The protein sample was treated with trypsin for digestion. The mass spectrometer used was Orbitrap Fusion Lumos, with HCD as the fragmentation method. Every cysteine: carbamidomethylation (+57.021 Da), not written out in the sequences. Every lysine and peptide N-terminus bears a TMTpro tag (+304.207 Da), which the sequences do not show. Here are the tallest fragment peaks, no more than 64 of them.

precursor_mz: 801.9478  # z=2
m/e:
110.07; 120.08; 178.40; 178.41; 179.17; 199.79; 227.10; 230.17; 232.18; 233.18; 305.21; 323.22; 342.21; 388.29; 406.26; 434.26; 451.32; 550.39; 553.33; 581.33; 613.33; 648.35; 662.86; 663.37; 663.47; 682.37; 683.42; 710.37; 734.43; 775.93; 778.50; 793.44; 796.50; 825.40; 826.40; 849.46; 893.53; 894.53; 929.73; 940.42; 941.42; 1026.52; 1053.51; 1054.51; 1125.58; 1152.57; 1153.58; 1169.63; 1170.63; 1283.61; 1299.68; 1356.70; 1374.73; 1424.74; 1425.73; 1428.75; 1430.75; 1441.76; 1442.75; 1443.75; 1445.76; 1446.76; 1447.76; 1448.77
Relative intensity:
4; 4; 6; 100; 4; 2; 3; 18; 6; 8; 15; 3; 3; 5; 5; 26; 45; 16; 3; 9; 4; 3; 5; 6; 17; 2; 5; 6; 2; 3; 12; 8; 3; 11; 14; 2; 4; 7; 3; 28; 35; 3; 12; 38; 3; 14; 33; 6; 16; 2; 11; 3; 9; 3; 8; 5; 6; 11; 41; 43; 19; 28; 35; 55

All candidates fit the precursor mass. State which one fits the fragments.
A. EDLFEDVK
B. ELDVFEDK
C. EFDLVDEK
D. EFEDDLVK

D fits best. b and y ions matched in the spectrum: 6 for A, 4 for B, 5 for C and 13 for D.

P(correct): 0.99
Assigned peaks: {"y_1+": 451.32, "b_5+": 940.42, "b_1+": 434.26, "y_3+": 663.47, "y_2+": 550.39, "cleaved tag": 305.21, "b_7+": 1152.57, "y_4+": 778.50, "b_6+": 1053.51, "b_4+": 825.40, "b_2+": 581.33, "b_3+": 710.37, "y_7+": 1169.63, "a_1+": 406.26, "immonium F": 120.08, "y_5+": 893.53, "a_2+": 553.33, "a_3+": 682.37}